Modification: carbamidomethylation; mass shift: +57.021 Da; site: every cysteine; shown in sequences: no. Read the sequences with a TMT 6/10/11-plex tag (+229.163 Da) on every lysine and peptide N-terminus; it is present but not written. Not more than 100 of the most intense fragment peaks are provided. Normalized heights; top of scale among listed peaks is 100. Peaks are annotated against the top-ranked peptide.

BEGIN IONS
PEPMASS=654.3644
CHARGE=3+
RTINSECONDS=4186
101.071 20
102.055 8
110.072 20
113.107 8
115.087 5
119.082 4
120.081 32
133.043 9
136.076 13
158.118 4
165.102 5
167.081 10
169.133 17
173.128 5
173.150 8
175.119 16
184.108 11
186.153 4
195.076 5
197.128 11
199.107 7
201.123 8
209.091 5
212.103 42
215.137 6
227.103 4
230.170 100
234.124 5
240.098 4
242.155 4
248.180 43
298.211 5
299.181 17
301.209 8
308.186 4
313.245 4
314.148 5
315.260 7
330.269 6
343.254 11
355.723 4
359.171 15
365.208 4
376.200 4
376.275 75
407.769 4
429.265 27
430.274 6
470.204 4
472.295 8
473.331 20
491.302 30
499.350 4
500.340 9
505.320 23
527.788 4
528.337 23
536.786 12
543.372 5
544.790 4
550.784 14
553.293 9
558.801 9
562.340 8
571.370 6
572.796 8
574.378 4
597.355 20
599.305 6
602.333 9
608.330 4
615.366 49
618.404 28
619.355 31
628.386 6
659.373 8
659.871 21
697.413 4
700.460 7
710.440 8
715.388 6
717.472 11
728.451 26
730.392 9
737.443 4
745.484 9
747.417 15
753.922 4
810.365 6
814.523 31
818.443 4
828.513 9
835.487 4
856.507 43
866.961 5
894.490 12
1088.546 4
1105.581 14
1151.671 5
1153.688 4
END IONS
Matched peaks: 376.275: y1 +K, 491.302: y2 +D, 619.355: y3 +Q, 747.417: y4 +Q, 894.490: y5 +F, 1105.581: y7 +PN, 553.293: y7++, 301.209: b1 +A, 429.265: b2 +Q, 528.337: b3 +V, 615.366: b4 +S, 728.451: b5 +L, 856.507: b6 +Q, 602.333: y3-NH3, 730.392: y4-NH3, 365.208: y4-H2O++, 1088.546: y7-NH3, 544.790: y7-NH3++, 597.355: b4-H2O, 710.440: b5-H2O, 500.340: a3, 828.513: a6, 359.171: int. PNF, 101.071: immonium Q, 120.081: immonium F, 230.170: tag ion
Peptide call: AQVSLQPNFQQDK
Confidence: 0.99
Also possible: nothing close
Mods: only the fixed ones
Formula: C81[13C]8H143N21[15N]2O26
Explained intensity: 47%
Backbone bonds with an ion: 11 of 12
Precursor neutral mass: 1960.071 Da
Termini: one end was not made by the enzyme
Order not shown by the fragments: P7-N8

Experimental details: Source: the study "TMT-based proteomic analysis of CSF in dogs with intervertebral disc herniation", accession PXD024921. Sample from Canis lupus familiaris. The study profiles cerebrospinal fluid proteins in dogs with intervertebral disc herniation and in healthy control dogs, to find disease-related proteins and pathways. Nine affected and six healthy dogs were labelled with TMT 10-plex across two multiplexed experiments, each including a pooled internal standard. Metabolomics was done separately. CSF proteins (35 µg) reduced, alkylated, acetone-precipitated, trypsin-digested, TMT 10-plex labelled with pooled internal standard (131); nano-LC on 50 cm PepMap C18, 120 min gradient, Q Exactive Plus positive DDA Top8. The sample: material: cerebrospinal fluid; multiplexed groups: intervertebral disc herniation and healthy control, with pooled internal standard. Digestion was done with trypsin. Spectra from Q Exactive Plus.